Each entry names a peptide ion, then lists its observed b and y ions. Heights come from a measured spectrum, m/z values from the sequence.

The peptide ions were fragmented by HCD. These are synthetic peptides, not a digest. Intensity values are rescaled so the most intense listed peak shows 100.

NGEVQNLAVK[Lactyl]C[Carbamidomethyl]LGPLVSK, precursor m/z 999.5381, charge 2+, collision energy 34
147.113 <17> "y_1"; 172.072 <45> "b_2"; 234.145 <47> "y_2"; 301.114 <100> "b_3"; 333.213 <22> "y_3"
400.183 <23> "b_4"; 528.241 <9> "b_5"; 543.350 <56> "y_5"; 600.372 <80> "y_6"; 642.284 <8> "b_6"
713.456 <23> "y_7"; 755.368 <16> "b_7"; 826.405 <8> "b_8"; 925.474 <5> "b_9"; 1243.708 <14> "y_11"

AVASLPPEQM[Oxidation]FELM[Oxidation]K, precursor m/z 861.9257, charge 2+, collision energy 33
147.113 <43> "y_1"; 171.113 <53> "b_2"; 242.150 <28> "b_3"; 294.148 <12> "y_2"; 329.182 <34> "b_4"
407.232 <7> "y_3"; 442.266 <8> "b_5"; 536.275 <3> "y_4"; 592.770 <14> "y_9^2"; 641.296 <85> "y_10^2"
683.343 <4> "y_5"; 741.354 <3> "y_12^2"; 830.379 <4> "y_6"; 958.437 <5> "y_7"; 1087.480 <4> "y_8"
1184.533 <12> "y_9"; 1281.585 <100> "y_10"

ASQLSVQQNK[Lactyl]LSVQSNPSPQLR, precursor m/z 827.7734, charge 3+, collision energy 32
159.076 <6> "b_2"; 175.119 <37> "y_1"; 257.161 <1> "y_4^2"; 287.135 <27> "b_3"; 288.203 <8> "y_2"
349.203 <12> "y_6^2"; 400.219 <12> "b_4"; 406.225 <1> "y_7^2"; 416.262 <2> "y_3"; 487.251 <14> "b_5"
513.314 <36> "y_4"; 513.770 <1> "y_9^2"; 578.801 <6> "b_10^2"; 586.320 <8> "b_6"; 600.346 <13> "y_5"
606.820 <1> "y_11^2"; 663.362 <8> "y_12^2"; 678.859 <3> "b_12^2"; 697.399 <100> "y_6"; 714.378 <5> "b_7"
728.394 <9> "b_13^2"; 811.442 <43> "y_7"; 842.437 <8> "b_8"; 898.474 <53> "y_8"; 941.487 <4> "b_17^2"
948.500 <5> "y_16^2"; 956.480 <2> "b_9"; 1026.533 <40> "y_9"; 1097.559 <3> "b_20^2"; 1125.601 <12> "y_10"
1156.596 <8> "b_10"; 1212.633 <25> "y_11"; 1269.680 <1> "b_11"; 1325.717 <11> "y_12"; 1356.712 <2> "b_12"

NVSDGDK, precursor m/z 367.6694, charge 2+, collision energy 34
147.113 <100> "y_1"; 214.119 <19> "b_2"; 416.178 <69> "b_4"; 434.188 <5> "y_4"

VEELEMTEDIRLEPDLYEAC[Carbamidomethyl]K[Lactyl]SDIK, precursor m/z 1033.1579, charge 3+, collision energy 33
147.113 <24> "y_1"; 229.118 <100> "b_2"; 260.197 <36> "y_2"; 358.161 <63> "b_3"; 462.256 <25> "y_4"
600.288 <10> "b_5"; 662.372 <15> "y_5"

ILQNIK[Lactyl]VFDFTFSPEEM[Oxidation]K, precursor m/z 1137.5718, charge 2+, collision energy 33
147.113 <6> "y_1"; 227.175 <25> "b_2"; 294.148 <27> "y_2"; 355.234 <31> "b_3"; 423.191 <11> "y_3"
469.277 <58> "b_4"; 552.233 <5> "y_4"; 582.361 <23> "b_5"; 649.286 <100> "y_5"; 696.382 <2> "b_11^2"
736.318 <45> "y_6"; 782.477 <7> "b_6"; 881.545 <4> "b_7"; 883.387 <16> "y_7"; 984.434 <15> "y_8"
1131.503 <14> "y_9"; 1246.530 <10> "y_10"; 1393.598 <27> "y_11"; 1492.667 <14> "y_12"; 1692.783 <12> "y_13"
1805.867 <2> "y_14"

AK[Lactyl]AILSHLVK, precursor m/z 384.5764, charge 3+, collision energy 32
147.113 <100> "y_1"; 246.181 <13> "y_2"; 248.666 <3> "y_4^2"; 272.160 <51> "b_2"; 292.182 <17> "y_5^2"
328.703 <14> "b_6^2"; 343.198 <21> "b_3"; 348.724 <17> "y_6^2"; 359.265 <16> "y_3"; 397.232 <6> "b_7^2"
405.266 <19> "y_7^2"; 440.784 <15> "y_8^2"; 456.282 <8> "b_4"; 496.324 <11> "y_4"; 540.842 <16> "y_9^2"
569.366 <1> "b_5"; 583.356 <51> "y_5"; 656.398 <6> "b_6"; 696.440 <81> "y_6"; 793.457 <3> "b_7"
809.524 <18> "y_7"; 880.561 <7> "y_8"